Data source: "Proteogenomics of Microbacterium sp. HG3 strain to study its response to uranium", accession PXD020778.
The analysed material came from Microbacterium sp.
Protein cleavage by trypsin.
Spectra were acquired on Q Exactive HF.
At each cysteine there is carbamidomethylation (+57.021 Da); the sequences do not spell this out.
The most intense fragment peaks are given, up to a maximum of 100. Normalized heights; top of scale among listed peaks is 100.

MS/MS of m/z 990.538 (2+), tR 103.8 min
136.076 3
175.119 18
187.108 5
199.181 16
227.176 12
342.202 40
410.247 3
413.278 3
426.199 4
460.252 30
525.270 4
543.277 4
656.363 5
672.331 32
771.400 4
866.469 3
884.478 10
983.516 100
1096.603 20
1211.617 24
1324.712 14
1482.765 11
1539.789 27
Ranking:
* ILDVGGTLDIPTLPDGIDR [secure, 99%]
PTMs: none
Monoisotopic mass: 1979.0575 Da
Matched intensity: 92%
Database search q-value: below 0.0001
Measured neutral mass: 1979.061 Da
Order taken from the database: G6-T7, P11-L13, P14-D15, G16-D18
Annotation: y1 175.119 | a2 199.181 | b2 227.176 | b3 342.202 | y4 460.252 | b7 656.363 | y6 672.331 | b9-H2O 866.469 | b9 884.478 | y9 983.516 | y10 1096.603 | y11 1211.617 | y12 1324.712 | y14 1482.765 | y15 1539.789